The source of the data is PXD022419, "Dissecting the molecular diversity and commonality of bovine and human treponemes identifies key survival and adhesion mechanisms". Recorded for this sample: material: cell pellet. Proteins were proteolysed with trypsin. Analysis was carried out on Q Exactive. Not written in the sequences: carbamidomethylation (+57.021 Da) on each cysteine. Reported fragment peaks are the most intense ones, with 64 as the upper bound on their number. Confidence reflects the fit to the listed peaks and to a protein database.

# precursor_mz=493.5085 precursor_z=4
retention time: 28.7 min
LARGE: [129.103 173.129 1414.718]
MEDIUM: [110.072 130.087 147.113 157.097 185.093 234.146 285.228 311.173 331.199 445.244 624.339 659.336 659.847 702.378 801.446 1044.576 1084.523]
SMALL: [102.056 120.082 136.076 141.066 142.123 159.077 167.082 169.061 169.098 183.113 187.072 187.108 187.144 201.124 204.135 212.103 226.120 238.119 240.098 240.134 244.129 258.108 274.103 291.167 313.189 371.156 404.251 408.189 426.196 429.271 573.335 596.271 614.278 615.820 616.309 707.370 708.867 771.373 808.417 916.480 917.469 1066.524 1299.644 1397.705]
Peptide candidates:
1. EGAVSLPSADKDVEKNPSK (prob. 99%)
Molecular formula: C83H139N23O32
Error: +4.7 ppm
Explained intensity: 74%
Bonds covered: 14 of 18
Source protein: BMP family ABC transporter substrate-binding protein (FUT82_12460, A0AAE6M7N3)
Position in protein: 310-328
Precursor neutral mass: 1970.005 Da
Labelled peaks: 102.06 (a1); 129.10 (y1-H2O); 130.09 (y1-NH3); 147.11 (y1); 157.10 (y3-H2O 2+); 159.08 (a2); 167.08 (int. PS-H2O); 169.06 (b2-H2O); 169.10 (int. VS-H2O); 173.13 (int. SL-CO); 183.11 (int. SL-H2O); 185.09 (int. PS); 187.07 (b2); 187.11 (int. VS); 201.12 (int. SL); 212.10 (int. NP); 234.15 (y2); 240.10 (b3-H2O); 244.13 (int. DK); 258.11 (b3); 274.10 (int. SAD); 313.19 (y3-H2O); 331.20 (y3); 371.16 (int. PSAD); 426.20 (b5-H2O); 445.24 (y4); 573.34 (y5); 614.28 (int. PSADKD); 615.82 (y11 2+); 659.34 (y12 2+); 702.38 (y6); 801.45 (y7); 916.48 (y8); 1044.58 (y9); 1299.64 (y12-H2O); 1397.71 (y13-NH3); 1414.72 (y13)